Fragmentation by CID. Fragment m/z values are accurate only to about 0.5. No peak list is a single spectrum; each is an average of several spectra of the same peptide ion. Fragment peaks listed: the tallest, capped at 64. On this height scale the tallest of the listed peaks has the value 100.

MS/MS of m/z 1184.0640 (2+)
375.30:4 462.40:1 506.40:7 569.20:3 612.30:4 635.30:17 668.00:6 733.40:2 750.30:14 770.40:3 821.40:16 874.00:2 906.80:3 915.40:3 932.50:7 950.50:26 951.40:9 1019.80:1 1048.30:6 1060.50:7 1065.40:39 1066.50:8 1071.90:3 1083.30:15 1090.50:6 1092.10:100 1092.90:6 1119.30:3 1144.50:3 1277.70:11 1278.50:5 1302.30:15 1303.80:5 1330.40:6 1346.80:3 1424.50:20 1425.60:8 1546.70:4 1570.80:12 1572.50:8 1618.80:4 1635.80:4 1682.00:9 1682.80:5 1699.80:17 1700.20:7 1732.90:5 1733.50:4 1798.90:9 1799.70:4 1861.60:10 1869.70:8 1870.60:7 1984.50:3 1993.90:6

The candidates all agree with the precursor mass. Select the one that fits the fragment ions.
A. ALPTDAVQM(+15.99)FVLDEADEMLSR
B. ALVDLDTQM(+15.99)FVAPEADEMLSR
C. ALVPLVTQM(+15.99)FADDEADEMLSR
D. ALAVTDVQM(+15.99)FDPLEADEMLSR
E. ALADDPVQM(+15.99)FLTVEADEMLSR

A: ALPTDAVQM(+15.99)FVLDEADEMLSR.

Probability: 99%
Fragment annotation: y3+ at 375.30 | y4+ at 506.40 | b6+ at 569.20 | y5+ at 635.30 | y6-NH3+ at 733.40 | y6+ at 750.30 | y7+ at 821.40 | a9+ at 915.40 | y8-H2O+ at 932.50 | y8+ at 950.50 | y8+ isotope at 951.40 | y9-NH3+ at 1048.30 | y9+ at 1065.40 | y9+ isotope at 1066.50 | y19-H2O++ at 1083.30 | b10+ at 1090.50 | y19++ at 1092.10 | y11+ at 1277.70 | y11+ isotope at 1278.50 | y12+ at 1424.50 | y12+ isotope at 1425.60 | b14+ at 1546.70 | y14+ at 1699.80 | b16+ at 1732.90 | y15+ at 1798.90 | b17+ at 1861.60 | y16+ at 1869.70 | y16+ isotope at 1870.60